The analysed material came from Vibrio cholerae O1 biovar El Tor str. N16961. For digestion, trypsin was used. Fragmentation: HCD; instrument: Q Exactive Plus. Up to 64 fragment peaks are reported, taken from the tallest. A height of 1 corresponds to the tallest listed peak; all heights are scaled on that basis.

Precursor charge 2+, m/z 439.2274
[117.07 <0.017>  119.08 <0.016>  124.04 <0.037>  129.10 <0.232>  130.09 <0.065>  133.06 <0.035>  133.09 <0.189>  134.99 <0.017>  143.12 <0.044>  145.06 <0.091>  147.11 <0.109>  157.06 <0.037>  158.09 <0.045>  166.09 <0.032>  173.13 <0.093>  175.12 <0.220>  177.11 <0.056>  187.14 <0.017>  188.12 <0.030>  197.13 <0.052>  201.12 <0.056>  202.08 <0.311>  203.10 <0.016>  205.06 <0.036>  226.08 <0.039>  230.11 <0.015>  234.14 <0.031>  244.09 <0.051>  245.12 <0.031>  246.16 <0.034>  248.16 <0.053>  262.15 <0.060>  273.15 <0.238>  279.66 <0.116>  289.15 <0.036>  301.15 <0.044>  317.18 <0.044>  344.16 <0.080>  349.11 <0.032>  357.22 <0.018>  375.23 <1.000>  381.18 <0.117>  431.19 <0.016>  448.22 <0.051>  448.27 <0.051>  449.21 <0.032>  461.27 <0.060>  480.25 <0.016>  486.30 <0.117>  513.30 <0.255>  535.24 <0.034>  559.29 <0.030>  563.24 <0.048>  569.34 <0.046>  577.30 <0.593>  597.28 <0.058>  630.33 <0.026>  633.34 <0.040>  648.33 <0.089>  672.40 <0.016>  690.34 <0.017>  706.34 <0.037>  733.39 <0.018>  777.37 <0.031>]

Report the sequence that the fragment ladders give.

For the precursor at m/z 439.2274 in charge state 2+, the neutral mass is 876.440 Da.

y ions: C-terminus first, starting mass water plus a proton (19.018):
y1 147.11: +128.09 = K
y2 234.14: +87.03 = S
y3 381.18: +147.04 = M(+15.99)
y4 480.25: +99.07 = V
y5 577.30: +97.05 = P
y ion 733.39: +156.09 = tentatively R, or G + V, order unknown
Difference between MH+ and the last y ion: 144.06 = tentatively G + S, order unknown

From the N-terminus, the b series, with one proton (1.007) as its origin:
b2 145.06: +144.05 = tentatively G + S, order unknown
b3 202.08: +57.02 = G
b4 301.15: +99.07 = V

From these steps alone: <144.05>GVPVM[Oxidation]SK.

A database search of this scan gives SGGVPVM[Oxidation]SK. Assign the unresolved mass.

Gap 144.05 -> SG (144.053)
Whole peptide: calculated 876.438 Da, measured 876.440.

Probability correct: 0.99
Matched peaks:
mz,ion
147.11,y1
234.14,y2
381.18,y3
480.25,y4
577.30,y5
289.15,y5²⁺
733.39,y7
145.06,b2
202.08,b3
301.15,b4
129.10,y1-H2O
130.09,y1-NH3
317.18,y3-CH4SO
513.30,y5-CH4SO
559.29,y5-H2O
117.07,a2
273.15,a4
344.16,int PVM[Oxidation]
431.19,int PVM[Oxidation]S